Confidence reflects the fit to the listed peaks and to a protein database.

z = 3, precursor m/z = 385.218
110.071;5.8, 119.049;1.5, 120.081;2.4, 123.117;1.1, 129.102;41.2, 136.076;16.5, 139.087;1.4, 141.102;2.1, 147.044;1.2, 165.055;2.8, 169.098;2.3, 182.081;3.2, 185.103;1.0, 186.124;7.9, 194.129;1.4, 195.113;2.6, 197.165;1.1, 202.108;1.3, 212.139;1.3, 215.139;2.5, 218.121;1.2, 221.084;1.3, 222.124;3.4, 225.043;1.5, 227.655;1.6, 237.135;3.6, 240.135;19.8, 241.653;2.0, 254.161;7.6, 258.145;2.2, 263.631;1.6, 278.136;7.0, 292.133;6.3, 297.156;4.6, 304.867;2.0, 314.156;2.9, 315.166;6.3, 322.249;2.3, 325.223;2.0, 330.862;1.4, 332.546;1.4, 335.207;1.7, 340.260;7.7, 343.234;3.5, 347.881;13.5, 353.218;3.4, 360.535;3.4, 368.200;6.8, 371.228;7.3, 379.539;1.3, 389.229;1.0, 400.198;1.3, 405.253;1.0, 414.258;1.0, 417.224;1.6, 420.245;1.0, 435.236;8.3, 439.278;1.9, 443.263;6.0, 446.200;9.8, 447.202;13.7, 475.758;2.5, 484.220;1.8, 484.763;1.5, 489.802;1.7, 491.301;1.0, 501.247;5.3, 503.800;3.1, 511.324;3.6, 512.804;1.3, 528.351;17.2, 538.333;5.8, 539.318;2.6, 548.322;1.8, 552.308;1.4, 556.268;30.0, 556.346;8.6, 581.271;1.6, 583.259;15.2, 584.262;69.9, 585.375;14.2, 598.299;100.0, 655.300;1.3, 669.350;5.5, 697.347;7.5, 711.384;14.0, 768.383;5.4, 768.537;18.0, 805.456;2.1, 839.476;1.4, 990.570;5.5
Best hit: GKEKLPRYY
Conf.: 0.99
Runners-up: none
PTMs: none; Matched intensity: 36%; Bonds covered: 7 of 8; Organism: Homo sapiens; Neutral mass: 1152.632 Da; Stretches of unproven order: G1-K2
Marked peaks:
598.30	y4
528.35	a5
136.08	imm(Y)
711.38	y5
556.35	b5
186.12	b2
371.23	EKL internal
315.17	b3
443.26	b4
538.33	b5-H2O
501.25	y3
297.16	b3-H2O
353.22	EKL-H2O internal
182.08	y1
539.32	b5-NH3
475.76	y7-H2O++
169.10	b2-NH3
484.22	y3-NH3
581.27	y4-NH3
417.22	PRY internal
484.76	y7++
839.48	y6
379.54	prec-NH3+++
420.25	y6++
405.25	b7++

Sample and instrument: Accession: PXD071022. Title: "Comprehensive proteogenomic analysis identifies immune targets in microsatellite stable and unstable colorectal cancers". Biological source: Homo sapiens. The analysis was done without digesting the sample with a protease. The measurements were made on Orbitrap Ascend.